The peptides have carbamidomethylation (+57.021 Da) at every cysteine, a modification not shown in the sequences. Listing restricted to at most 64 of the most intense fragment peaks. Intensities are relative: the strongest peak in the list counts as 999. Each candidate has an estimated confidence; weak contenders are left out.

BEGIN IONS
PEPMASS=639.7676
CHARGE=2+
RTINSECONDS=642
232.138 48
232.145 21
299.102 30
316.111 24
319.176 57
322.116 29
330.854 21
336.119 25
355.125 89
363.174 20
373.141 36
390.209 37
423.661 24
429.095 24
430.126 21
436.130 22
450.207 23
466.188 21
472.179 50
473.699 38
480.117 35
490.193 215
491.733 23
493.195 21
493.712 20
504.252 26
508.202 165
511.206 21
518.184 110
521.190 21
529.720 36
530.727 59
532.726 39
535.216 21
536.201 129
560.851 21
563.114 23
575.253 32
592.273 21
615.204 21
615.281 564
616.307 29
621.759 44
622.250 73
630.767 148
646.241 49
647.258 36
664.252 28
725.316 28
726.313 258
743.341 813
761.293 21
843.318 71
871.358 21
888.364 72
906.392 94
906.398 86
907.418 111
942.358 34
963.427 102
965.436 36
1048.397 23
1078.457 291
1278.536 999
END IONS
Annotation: y2 (232.138), y3 (319.176), y4 (390.209), y7 (615.281), y8 (743.341), y9 (906.398), y10 (963.427), y11 (1078.457), y12^2 (575.253), b3 (316.111), b4 (373.141), b5 (536.201), b6 (664.252), y8-NH3 (726.313), y8-H2O^2 (363.174), y10-NH3^2 (473.699), y11-H2O^2 (530.727), b4-H2O (355.125), b5-H2O (518.184), b6-H2O (646.241), b10-H2O (942.358), a5 (508.202), precursor-H2O^2 (630.767), precursor (1278.536), DGY internal (336.119)
Call: EADGYQN(-nh3)AGASGR (favoured)

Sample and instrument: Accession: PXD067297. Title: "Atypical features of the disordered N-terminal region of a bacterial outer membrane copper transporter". The sample is from Caulobacter vibrioides NA1000. Sample details: strain: NA1000; medium: PYE. Enzyme: trypsin. Which instrument? timsTOF Pro.